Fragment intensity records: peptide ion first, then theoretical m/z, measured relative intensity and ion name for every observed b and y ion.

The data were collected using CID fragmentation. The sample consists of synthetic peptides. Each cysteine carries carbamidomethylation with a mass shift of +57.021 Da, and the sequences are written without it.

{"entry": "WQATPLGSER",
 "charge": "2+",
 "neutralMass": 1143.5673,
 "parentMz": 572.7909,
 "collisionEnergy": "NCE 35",
 "productMz": [175.119,315.145,386.182,391.194,415.722,448.215,479.751,487.230,561.299,658.352,697.367,759.400,830.437,841.420,958.495,970.463],
 "intensity": [20,320,110,20,10,60,20,160,60,440,20,250,999,10,20,20],
 "annotation": ["y1","b2","b3","y3","y8^2","y4","y9^2","b4","y5","y6","b6","y7","y8","b8","y9","b9"]}

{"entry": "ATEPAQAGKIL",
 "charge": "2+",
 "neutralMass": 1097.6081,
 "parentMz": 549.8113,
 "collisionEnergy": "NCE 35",
 "productMz": [173.092,245.186,302.135,373.281,399.187,427.722,430.302,463.769,470.225,484.264,501.340,514.293,598.283,629.398,669.320,700.435,726.342,797.488,854.437,926.531,967.521],
 "intensity": [30,110,60,50,110,90,110,190,599,999,170,40,150,170,90,20,40,599,380,90,220],
 "annotation": ["b2","y2","b3","y3","b4","b9^2","y4","y9^2","b5","b10^2","y5","y10^2","b6","y6","b7","y7","b8","y8","b9","y9","b10"]}

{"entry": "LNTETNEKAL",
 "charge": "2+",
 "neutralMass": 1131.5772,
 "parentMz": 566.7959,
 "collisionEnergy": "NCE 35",
 "productMz": [203.139,228.134,287.663,329.182,331.234,338.187,402.709,453.232,458.225,460.277,465.730,501.249,510.254,559.272,574.320,673.315,675.367,802.358,804.410,905.457,930.453,1001.490,1019.500],
 "intensity": [93,53,13,67,173,27,13,67,107,120,67,999,240,40,67,67,253,107,240,67,320,186,266],
 "annotation": ["y2","b2","y5^2","b3","y3","y6^2","y7^2","y8^2","b4","y4","b8^2","b9^2","y9^2","b5","y5","b6","y6","b7","y7","y8","b8","b9","y9"]}

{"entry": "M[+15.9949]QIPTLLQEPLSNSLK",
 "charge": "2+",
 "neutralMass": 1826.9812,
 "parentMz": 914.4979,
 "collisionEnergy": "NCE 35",
 "productMz": [276.101,389.185,461.272,548.304,587.286,700.370,720.409,758.441,776.951,813.454,887.483,941.512,1015.542,1070.555,1128.626,1241.710,1280.692,1342.758,1367.724,1439.810,1552.895],
 "intensity": [60,380,10,30,20,110,120,220,120,120,140,60,180,120,270,60,20,20,10,999,50],
 "annotation": ["b2","b3","y4","y5","b5","b6","y13^2","y7","y14^2","b7","y8","b8","y9","b9","y10","y11","b11","y12","b12","y13","y14"]}

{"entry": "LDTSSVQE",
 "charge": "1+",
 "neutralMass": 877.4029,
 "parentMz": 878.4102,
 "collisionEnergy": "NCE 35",
 "productMz": [276.119,330.166,375.187,417.198,462.219,504.230,549.251,603.298,650.299,731.357,765.326],
 "intensity": [60,30,100,20,90,100,230,939,210,999,20],
 "annotation": ["y2","b3","y3","b4","y4","b5","y5","b6","y6","b7","y7"]}

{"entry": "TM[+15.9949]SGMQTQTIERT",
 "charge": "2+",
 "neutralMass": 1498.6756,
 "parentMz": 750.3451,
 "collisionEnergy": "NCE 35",
 "productMz": [249.090,276.167,336.122,393.144,405.209,488.757,518.293,524.184,619.341,626.304,652.243,690.816,699.821,753.291,848.447,881.349,976.506,982.397,1095.481,1107.546,1164.568,1224.524,1251.600],
 "intensity": [130,210,60,30,460,50,360,110,689,80,160,979,80,10,779,170,629,100,200,160,270,150,999],
 "annotation": ["b2","y2","b3","b4","y3","y8^2","y4","b5","y5","y11^2","b6","b12^2","y12^2","b7","y7","b8","y8","b9","b10","y9","y10","b11","y11"]}

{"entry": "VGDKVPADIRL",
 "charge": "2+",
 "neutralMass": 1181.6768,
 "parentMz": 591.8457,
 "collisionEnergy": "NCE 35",
 "productMz": [272.124,288.203,400.219,401.287,456.287,499.287,513.801,516.314,526.298,542.311,667.377,684.404,782.404,783.472,895.488,911.567],
 "intensity": [10,50,230,769,40,410,50,20,80,40,10,999,539,330,10,20],
 "annotation": ["b3","y2","b4","y3","y8^2","b5","y9^2","y4","b10^2","y10^2","b7","y6","b8","y7","b9","y8"]}